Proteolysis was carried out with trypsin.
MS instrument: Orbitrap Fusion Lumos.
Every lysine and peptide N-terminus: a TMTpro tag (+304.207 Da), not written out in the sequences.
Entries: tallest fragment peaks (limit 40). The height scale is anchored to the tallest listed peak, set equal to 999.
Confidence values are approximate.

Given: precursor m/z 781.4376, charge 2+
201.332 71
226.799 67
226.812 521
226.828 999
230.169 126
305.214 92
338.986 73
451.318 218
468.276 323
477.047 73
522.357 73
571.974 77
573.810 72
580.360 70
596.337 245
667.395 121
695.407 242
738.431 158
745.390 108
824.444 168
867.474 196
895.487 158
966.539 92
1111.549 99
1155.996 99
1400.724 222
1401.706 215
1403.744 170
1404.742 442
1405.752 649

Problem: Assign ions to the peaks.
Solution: 451.318: y1 +K, 580.360: y2 +E, 667.395: y3 +S, 738.431: y4 +A, 867.474: y5 +E, 966.539: y6 +V, 468.276: b1 +Y, 596.337: b2 +Q, 695.407: b3 +V, 824.444: b4 +E, 895.487: b5 +A, 1111.549: b7 +SE, 305.214: whole tag

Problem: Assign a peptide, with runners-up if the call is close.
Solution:
- YQVEASEK [high, 99%]

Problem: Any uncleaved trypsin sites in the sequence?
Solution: Missed cleavages: none.

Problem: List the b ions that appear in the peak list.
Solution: b1, b2, b3, b4, b5 and b7.

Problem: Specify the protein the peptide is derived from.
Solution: Uncharacterized protein (Bd2110, Q6MLA5), residues 206 to 213.